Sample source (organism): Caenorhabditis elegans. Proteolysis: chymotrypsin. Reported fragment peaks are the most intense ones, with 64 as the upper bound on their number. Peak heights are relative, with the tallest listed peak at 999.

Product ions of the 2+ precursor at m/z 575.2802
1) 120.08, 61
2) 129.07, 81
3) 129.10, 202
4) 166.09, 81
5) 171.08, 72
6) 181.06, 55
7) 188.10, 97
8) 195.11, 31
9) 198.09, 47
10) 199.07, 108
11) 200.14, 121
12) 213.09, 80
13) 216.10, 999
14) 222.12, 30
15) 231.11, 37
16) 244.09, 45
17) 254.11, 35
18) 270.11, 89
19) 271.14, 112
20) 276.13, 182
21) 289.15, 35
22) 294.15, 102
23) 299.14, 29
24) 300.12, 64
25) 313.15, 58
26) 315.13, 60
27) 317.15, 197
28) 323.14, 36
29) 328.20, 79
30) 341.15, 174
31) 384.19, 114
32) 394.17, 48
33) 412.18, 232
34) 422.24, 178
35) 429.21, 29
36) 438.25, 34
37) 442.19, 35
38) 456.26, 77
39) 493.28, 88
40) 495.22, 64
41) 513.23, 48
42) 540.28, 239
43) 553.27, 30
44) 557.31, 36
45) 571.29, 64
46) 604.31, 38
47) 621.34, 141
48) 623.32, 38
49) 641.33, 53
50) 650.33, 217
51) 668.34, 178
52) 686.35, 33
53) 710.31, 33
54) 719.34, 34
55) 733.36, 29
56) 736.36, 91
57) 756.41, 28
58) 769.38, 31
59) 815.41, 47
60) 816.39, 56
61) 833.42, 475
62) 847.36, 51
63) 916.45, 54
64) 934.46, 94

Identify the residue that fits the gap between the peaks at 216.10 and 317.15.
The distance between the peaks is 101.05, which fits the residue mass of threonine (T), 101.05.

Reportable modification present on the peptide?
None.

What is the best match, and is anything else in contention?
TNTPDGAAKQF (high)

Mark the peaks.
F immonium (120.08); internal GA (129.07); y_1 (166.09); a_2 (188.10); b_2-18 (198.09); b_2-17 (199.07); internal AK (200.14); internal PD (213.09); b_2 (216.10); internal DGA (244.09); internal PDG (270.11); y_2-18 (276.13); a_3 (289.15); y_2 (294.15); b_3-18 (299.14); b_3-17 (300.12); internal NTP (313.15); internal DGAA (315.13); b_3 (317.15); internal AKQ (328.20); internal PDGA (341.15); internal PDGAA (412.18); y_3 (422.24); y_4 (493.28); internal PDGAAK (540.28); y_6-17 (604.31); y_6 (621.34); b_8-18 (710.31); y_7-17 (719.34); y_7 (736.36); y_8-18 (815.41); y_8-17 (816.39); y_8 (833.42); y_9-18 (916.45); y_9 (934.46)

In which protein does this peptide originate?
Major sperm protein 32 (msp-32, P53018), residues 158 to 168; it is shared, with other genes numbering 15.